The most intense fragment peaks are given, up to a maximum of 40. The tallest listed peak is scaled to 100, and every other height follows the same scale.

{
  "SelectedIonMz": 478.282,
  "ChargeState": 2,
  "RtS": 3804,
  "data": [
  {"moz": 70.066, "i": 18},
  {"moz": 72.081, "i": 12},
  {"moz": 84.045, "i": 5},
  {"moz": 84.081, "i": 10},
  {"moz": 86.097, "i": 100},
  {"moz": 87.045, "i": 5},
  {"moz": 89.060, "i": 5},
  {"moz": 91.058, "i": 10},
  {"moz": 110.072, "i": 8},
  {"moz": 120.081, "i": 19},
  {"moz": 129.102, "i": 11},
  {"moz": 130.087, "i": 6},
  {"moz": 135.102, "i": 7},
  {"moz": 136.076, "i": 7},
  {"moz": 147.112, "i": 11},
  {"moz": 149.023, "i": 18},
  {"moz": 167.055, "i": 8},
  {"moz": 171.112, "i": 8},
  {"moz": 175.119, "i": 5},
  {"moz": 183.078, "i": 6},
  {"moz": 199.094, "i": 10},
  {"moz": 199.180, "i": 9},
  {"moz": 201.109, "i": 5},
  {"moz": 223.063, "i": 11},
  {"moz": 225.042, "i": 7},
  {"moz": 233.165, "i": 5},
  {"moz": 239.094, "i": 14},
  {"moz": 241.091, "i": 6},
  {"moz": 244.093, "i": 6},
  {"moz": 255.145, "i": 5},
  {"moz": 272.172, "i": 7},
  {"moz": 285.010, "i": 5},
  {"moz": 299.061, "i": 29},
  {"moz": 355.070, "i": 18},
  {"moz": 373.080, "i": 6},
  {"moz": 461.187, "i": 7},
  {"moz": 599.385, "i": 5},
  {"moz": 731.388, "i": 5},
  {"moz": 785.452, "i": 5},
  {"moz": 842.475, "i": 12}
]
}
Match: IGGETLLPR - 0.99
Molecular formula: C42H74N12O13
Bonds covered: 5 of 8
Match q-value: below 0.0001
Protein: Protein MCM10 homolog (MCM10, Q7L590)
Location: 855-863
Residues the ladder does not order: G3-E4, T5-L7
Annotation: 70.066 (imm. P); 84.045 (imm. E-H2O); 86.097 (imm. L/I); 171.112 (b2); 175.119 (y1); 244.093 (internal-GGE); 255.145 (y2-NH3); 272.172 (y2); 599.385 (y5); 785.452 (y7); 842.475 (y8)

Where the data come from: The analysed material came from Homo sapiens. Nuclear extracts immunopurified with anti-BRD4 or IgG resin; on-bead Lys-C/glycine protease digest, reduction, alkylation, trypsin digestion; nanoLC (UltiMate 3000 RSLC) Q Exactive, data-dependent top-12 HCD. Digestion was done with trypsin. The peptide ions were fragmented by HCD; the mass spectrometer was Q Exactive.